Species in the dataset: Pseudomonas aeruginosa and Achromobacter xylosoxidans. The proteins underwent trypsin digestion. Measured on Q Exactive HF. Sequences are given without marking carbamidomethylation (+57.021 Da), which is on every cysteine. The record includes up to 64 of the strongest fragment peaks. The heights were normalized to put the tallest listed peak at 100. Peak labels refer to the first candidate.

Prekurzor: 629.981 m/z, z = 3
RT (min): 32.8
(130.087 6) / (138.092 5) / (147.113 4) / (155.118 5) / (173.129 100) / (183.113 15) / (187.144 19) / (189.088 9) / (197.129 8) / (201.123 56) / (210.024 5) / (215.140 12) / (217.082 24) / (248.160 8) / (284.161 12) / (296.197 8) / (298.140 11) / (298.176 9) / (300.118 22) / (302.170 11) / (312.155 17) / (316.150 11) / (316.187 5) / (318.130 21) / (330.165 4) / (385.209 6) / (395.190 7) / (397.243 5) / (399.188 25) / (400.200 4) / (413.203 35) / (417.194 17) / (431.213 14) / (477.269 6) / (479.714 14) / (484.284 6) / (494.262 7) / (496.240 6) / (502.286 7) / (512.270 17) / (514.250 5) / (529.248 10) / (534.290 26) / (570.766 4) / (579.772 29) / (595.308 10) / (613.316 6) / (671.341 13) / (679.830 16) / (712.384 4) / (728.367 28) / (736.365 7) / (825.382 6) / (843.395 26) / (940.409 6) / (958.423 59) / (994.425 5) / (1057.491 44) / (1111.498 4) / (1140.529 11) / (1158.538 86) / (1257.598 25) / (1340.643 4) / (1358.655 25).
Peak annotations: y1 = 147.113, y2 = 248.160, y5 = 477.269, y6 = 534.290, y7 = 671.341, y8 = 728.367, y9 = 843.395, y10 = 958.423, y10++ = 479.714, y11 = 1057.491, y11++ = 529.248, y12 = 1158.538, y12++ = 579.772, y13 = 1257.598, y14 = 1358.655, y14++ = 679.830, y15++ = 736.365, b2 = 201.123, b3 = 316.150, b4 = 417.194, y1-NH3 = 130.087, y3-NH3 = 302.170, y9-H2O = 825.382, y10-H2O = 940.409, y12-H2O = 1140.529, y12-H2O++ = 570.766, y14-H2O = 1340.643, b2-H2O = 183.113, b3-H2O = 298.140, b4-H2O = 399.188, b5-H2O = 512.270, b6-H2O = 613.316, b7-H2O = 712.384, a2 = 173.129, int. TI-CO = 187.144, int. TD-CO = 189.088, int. TI-H2O = 197.129, int. TI = 215.140, int. TD = 217.082, int. TIT-H2O = 298.176, int. TDT-H2O = 300.118, int. DTI-H2O = 312.155, int. TIT = 316.187, int. TDT = 318.130, int. DTI = 330.165, int. TDTI = 431.213
Peptide candidates:
1. VTDTITVTVDDGHGGTATK (99%)
Modifications: none | Protein match: VCBS domain-containing protein (O9570_32095, A0A9X3L5G9) | Residues the ladder does not order: V1-T2, G15-A17